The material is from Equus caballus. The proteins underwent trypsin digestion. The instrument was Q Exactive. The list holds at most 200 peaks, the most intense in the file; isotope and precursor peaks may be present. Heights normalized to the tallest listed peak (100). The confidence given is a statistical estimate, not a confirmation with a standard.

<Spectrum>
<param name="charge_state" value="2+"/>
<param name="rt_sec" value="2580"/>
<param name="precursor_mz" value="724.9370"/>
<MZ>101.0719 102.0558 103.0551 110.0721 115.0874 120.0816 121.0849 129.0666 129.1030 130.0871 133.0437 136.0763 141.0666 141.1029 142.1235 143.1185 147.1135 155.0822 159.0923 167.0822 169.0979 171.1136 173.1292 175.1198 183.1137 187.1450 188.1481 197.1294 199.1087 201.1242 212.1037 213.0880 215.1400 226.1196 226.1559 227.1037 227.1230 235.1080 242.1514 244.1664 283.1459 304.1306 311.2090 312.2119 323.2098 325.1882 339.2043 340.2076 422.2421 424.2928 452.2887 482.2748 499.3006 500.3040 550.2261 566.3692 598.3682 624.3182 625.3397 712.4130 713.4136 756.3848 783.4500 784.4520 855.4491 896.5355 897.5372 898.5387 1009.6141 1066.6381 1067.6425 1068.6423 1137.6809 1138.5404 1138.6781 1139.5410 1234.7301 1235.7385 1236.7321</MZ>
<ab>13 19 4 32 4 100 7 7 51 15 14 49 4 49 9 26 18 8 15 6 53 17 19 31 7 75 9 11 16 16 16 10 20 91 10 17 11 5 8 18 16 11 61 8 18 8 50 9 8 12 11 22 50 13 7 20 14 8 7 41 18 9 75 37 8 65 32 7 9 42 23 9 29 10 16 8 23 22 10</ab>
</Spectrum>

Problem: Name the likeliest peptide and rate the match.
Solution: TLPAGLLANVPNLR
Estimated confidence: 99%

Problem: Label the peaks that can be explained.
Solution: 226.1196 -> int. PAG, 783.4500 -> y7, 187.1450 -> a2, 896.5355 -> y8, 499.3006 -> y4, 339.2043 -> int. LPAG, 1066.6381 -> y10, 712.4130 -> y6, 784.4520 -> y7 13C, 897.5372 -> y8 13C, 175.1198 -> y1, 1137.6809 -> y11, 1234.7301 -> y12, 1067.6425 -> y10 13C, 1235.7385 -> y12 13C, 482.2748 -> y4-NH3, 215.1400 -> b2, 713.4136 -> y6 13C, 1138.6781 -> y11 13C, 598.3682 -> y5, 500.3040 -> y4 13C, 452.2887 -> int. PAGLL, 197.1294 -> b2-H2O, 227.1230 -> int. PAG 13C, 1236.7321 -> y12 13C2, 1009.6141 -> y9, 1068.6423 -> y10 13C2, 188.1481 -> a2 13C, 340.2076 -> int. LPAG 13C, 242.1514 -> int. AGL, 422.2421 -> b5-H2O, 325.1882 -> int. PNL, 898.5387 -> y8 13C2

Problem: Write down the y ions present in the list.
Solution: y1, y4, y5, y6, y7, y8, y9, y10, y11 and y12.

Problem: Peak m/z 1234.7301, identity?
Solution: The ion y12 accounts for m/z 1234.7301: the last 12 residues (PAGLLANVPNLR), charge 1+.